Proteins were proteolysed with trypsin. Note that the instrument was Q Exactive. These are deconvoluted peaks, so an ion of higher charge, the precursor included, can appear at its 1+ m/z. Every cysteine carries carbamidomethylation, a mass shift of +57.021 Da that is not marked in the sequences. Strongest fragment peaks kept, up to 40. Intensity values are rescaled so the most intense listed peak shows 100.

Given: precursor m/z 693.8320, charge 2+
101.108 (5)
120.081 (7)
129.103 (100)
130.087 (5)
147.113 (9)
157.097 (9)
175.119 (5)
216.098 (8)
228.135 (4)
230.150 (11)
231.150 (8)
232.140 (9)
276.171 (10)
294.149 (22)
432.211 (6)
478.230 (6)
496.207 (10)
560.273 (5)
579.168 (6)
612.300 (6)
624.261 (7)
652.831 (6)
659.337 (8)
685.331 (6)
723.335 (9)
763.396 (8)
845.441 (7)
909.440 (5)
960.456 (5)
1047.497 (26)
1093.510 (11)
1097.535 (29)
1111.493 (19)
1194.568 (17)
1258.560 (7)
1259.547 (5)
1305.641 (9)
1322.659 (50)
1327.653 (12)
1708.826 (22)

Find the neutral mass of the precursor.
1385.649 Da, i.e. (m/z − 1.00728) × 2.

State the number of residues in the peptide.
Residue count: 12.

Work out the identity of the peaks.
147.113 y1 +K, 294.149 y2 +M[Oxidation], 496.207 y4 +SD, 624.261 y5 +Q, 723.335 y6 +V, 909.440 y8 +SV, 1111.493 y10 +SD, 1258.560 y11 +F, 276.171 b2 +KF, 478.230 b4 +SD, 763.396 b7 +SVV, 1093.510 b10 +QSD, 129.103 y1-H2O, 130.087 y1-NH3, 230.150 y2-CH4SO, 432.211 y4-CH4SO, 659.337 y6-CH4SO, 845.441 y8-CH4SO, 1047.497 y10-CH4SO, 1194.568 y11-CH4SO, 101.108 a1, 120.081 imm(F)

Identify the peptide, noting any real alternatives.
* KFSDSVVQSDM[Oxidation]K | high, 99%

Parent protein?
Heat shock cognate HSP70 protein (P20030), residues 77 to 88 (shared; other genes: 1).

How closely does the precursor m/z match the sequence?
Error -0.2 ppm vs. calculated m/z 693.8321.

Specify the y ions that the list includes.
y1, y2, y4, y5, y6, y8, y10 and y11.

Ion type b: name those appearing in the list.
b2, b4, b7 and b10.